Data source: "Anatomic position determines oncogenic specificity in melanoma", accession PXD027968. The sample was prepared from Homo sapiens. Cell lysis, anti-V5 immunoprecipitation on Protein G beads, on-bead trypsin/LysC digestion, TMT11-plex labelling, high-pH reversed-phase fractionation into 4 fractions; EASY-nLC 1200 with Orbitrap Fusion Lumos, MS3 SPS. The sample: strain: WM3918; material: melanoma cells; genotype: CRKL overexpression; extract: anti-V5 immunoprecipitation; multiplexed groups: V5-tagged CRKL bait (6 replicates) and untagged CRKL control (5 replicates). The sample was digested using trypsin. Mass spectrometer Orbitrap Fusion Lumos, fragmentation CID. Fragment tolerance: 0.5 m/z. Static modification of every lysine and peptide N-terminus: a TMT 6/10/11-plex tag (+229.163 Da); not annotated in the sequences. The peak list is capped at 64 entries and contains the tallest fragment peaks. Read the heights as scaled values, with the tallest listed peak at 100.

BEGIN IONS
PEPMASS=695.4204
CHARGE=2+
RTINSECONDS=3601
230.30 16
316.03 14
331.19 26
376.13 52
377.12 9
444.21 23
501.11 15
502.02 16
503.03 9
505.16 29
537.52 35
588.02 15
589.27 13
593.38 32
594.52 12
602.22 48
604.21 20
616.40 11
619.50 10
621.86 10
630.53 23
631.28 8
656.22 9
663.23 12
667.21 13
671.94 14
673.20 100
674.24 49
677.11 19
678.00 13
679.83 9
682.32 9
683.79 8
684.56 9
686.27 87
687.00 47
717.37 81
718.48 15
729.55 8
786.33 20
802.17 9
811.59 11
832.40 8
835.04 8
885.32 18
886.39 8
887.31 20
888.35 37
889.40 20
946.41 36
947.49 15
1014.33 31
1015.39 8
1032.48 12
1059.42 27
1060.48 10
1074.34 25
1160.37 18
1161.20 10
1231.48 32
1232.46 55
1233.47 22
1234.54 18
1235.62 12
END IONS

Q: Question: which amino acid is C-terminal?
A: Lysine (K).

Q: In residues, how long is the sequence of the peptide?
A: 9 residues long.

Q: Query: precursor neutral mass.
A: 1388.826 Da, i.e. (m/z − 1.00728) × 2.

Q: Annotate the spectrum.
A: {"376.13": "y1", "505.16": "y2", "604.21": "y3", "717.37": "y4", "832.40": "y5", "889.40": "y6", "946.41": "y7", "1059.42": "y8", "331.19": "b1", "444.21": "b2", "501.11": "b3", "673.20": "b5", "786.33": "b6", "885.32": "b7", "1014.33": "b8", "686.27": "prec-H2O++", "377.12": "y1 M+1", "674.24": "b5 M+1", "718.48": "y4 M+1", "886.39": "b7 M+1", "947.49": "y7 M+1", "1015.39": "b8 M+1", "1060.48": "y8 M+1"}

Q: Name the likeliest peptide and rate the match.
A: TIGGDLVEK
Reliability: 99%

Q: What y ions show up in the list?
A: y1, y2, y3, y4, y5, y6, y7 and y8.

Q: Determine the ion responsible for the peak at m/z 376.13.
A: m/z 376.13 is y1: the last residue (K), charge 1+.

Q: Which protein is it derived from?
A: Phenylalanine--tRNA ligase, mitochondrial (FARS2, O95363), residues 387 to 395.

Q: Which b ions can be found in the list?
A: b1, b2, b3, b5, b6, b7 and b8.